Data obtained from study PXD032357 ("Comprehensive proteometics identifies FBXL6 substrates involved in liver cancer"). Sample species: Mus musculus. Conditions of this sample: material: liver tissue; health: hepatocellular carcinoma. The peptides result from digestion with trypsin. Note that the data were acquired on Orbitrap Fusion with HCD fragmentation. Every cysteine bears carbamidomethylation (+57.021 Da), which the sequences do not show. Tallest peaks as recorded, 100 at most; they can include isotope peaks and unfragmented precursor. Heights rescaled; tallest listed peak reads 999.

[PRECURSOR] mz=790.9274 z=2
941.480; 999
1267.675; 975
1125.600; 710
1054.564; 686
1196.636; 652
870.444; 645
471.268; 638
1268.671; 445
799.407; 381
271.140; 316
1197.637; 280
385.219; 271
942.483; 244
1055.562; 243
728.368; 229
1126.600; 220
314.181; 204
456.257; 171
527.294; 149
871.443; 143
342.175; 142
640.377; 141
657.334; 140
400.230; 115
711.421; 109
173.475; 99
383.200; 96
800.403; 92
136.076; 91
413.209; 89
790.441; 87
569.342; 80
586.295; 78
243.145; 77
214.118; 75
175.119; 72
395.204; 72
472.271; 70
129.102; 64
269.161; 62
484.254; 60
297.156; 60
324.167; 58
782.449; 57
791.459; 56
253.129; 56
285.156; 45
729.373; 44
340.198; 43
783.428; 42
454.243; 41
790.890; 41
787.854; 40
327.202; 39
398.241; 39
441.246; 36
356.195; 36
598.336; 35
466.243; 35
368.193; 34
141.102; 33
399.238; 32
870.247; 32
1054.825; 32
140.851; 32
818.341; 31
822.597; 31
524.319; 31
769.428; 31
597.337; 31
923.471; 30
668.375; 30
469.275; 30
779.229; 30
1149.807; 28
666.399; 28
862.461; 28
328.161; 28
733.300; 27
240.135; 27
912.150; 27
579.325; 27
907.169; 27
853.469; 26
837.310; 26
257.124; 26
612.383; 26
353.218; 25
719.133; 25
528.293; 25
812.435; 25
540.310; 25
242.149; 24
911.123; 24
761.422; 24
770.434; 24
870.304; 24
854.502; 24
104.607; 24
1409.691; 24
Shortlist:
- AK[GG]AAALAAAAADAPQR (0.99)
Modified residues: a diglycine remnant of ubiquitin on K2
Error: -1.8 ppm
Matched intensity: 77%
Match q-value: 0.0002
Taxon: Mus musculus
Measured neutral mass: 1579.840 Da
Residues whose order the peaks leave open: A1-K2, P14-Q15
Fragment ions: 941.480 is y10, 1267.675 is y14, 1125.600 is y12, 1054.564 is y11, 1196.636 is y13, 870.444 is y9, 471.268 is y4, 1268.671 is y14 isotope, 799.407 is y8, 1197.637 is y13 isotope, 385.219 is b3, 942.483 is y10 isotope, 1055.562 is y11 isotope, 728.368 is y7, 1126.600 is y12 isotope, 314.181 is b2, 456.257 is b4, 527.294 is b5, 871.443 is y9 isotope, 640.377 is b6, 657.334 is y6, 400.230 is y3, 711.421 is b7, 383.200 is y3-NH3, 586.295 is y5, 214.118 is AAA internal, 175.119 is y1, 472.271 is y4 isotope, 297.156 is b2-NH3, 782.449 is b8, 285.156 is AAAA internal, 729.373 is y7 isotope, 454.243 is y4-NH3, 327.202 is AAAL internal, 368.193 is b3-NH3, 923.471 is y10-H2O, 612.383 is a6, 528.293 is b5 isotope